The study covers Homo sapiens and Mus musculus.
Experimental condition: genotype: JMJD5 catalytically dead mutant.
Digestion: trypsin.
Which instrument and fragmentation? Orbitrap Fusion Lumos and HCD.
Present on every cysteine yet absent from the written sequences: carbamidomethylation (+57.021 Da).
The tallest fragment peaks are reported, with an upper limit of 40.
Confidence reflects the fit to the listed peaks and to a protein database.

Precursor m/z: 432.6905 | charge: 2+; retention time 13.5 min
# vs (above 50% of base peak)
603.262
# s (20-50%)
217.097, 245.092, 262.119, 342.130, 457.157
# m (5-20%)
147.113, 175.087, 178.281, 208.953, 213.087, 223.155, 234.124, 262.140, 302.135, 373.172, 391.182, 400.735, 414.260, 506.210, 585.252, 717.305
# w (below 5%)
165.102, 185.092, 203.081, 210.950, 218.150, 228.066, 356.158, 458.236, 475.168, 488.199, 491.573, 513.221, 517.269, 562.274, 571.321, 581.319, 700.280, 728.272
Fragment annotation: 147.113 [y_1], 185.092 [int(PD-CO)], 213.087 [int(PD)], 234.124 [a_2], 245.092 [b_2-NH3], 262.119 [b_2], 262.140 [y_2], 302.135 [y_5++], 342.130 [int(PDE)], 373.172 [y_3-H2O], 391.182 [y_3], 457.157 [int(PDED)], 488.199 [y_4-H2O], 506.210 [y_4], 585.252 [y_5-H2O], 603.262 [y_5], 700.280 [y_6-NH3], 717.305 [y_6]
First choice: FNPDEDK
Probability correct: 99%
PTMs: none
Precursor mass error: +0.4 ppm
Backbone bonds with an ion: 6 of 6
Measured neutral mass: 863.366 Da
Residues whose order the peaks leave open: none